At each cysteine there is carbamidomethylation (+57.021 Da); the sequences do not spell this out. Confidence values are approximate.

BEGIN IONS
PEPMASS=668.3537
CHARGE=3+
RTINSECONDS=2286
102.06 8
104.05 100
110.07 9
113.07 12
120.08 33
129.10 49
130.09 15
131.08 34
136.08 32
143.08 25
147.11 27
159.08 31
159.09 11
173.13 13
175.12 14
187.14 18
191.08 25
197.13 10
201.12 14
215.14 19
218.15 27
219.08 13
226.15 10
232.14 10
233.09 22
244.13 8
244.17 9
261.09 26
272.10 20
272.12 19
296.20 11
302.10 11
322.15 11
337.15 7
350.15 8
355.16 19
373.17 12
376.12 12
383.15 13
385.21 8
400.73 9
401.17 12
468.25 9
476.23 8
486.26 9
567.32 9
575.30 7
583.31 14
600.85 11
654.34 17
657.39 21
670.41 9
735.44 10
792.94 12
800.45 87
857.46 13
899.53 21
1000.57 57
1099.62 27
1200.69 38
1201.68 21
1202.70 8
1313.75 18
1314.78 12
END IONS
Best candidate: ASMEN(deam)GVLTVTVPKVEEAK, very high
Protein match: 17.8 kDa class I heat shock protein (HSP17.8, Q9LNW0); Protein positions: 127-145; Species: Arabidopsis thaliana
Peaks accounted for: imm(M) 104.05, y7 800.45, y9 1000.57, y1-18 129.10, y11 1200.69, a2 131.08, b2 159.08, y1 147.11, y10 1099.62, y2 218.15, ME internal 261.09, SM-28 internal 191.08, ME-28 internal 233.09, y8 899.53, y12^2 657.39, b3-18 272.10, N(deam)GV internal 272.12, LT internal 215.14, LT-28 internal 187.14, y12 1313.75, y1-17 130.09, PKVEE internal 583.31, y2-17 201.12, SM internal 219.08, y16^2 857.46, y15^2 792.94, MEN(deam) internal 376.12, EN(deam)GV internal 401.17, EN(deam)G internal 302.10, y11^2 600.85, PK internal 226.15, y14^2 735.44, VP internal 197.13, KVEE internal 486.26, y7^2 400.73, N(deam)GVL internal 385.21, y4 476.23, imm(E) 102.06, y5 575.30

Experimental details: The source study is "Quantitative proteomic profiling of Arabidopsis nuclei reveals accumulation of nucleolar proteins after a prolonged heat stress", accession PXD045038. The sample was sourced from Arabidopsis thaliana. Conditions of this sample: strain: Col-0; material: seedling nuclei; time: 15-day-old seedlings; medium: MS medium with 1% sucrose; extract: nuclear protein extract. The protease used was trypsin. Tandem mass spectra were obtained on Q Exactive Plus.